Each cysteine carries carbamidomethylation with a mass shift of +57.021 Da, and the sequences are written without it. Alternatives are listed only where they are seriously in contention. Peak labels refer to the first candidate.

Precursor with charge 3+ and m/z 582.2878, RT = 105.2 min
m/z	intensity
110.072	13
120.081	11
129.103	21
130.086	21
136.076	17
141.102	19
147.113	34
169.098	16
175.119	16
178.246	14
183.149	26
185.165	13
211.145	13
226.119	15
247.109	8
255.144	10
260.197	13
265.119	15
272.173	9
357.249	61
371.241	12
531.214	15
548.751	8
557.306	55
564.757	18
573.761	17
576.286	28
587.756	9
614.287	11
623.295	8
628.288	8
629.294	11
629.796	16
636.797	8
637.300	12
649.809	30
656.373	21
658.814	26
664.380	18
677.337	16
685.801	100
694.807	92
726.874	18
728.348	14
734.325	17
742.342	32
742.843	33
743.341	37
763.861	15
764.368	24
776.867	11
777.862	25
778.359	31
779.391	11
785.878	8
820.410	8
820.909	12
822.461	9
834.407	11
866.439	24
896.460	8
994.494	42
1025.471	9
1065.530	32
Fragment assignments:
| m/z | ion |
|---|---|
| 120.081 | imm(F) |
| 129.103 | y1-H2O |
| 130.086 | y1-NH3 |
| 136.076 | imm(Y) |
| 147.113 | y1 |
| 260.197 | y2 |
| 265.119 | a2 |
| 357.249 | y3 |
| 576.286 | parent-H2O+++ |
| 677.337 | y12++ |
| 726.874 | y13++ |
Possible identities:
1. EYVNLFEAGIVDPLK with a calcium ion in place of two protons (+37.947 Da); the site is not settled	low

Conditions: Taxon: Moorella thermoacetica ATCC 39073. Sample conditions: strain: ATCC 39073. Digest: trypsin. The fragmentation method was HCD, and the measurements were made on Orbitrap Fusion Lumos.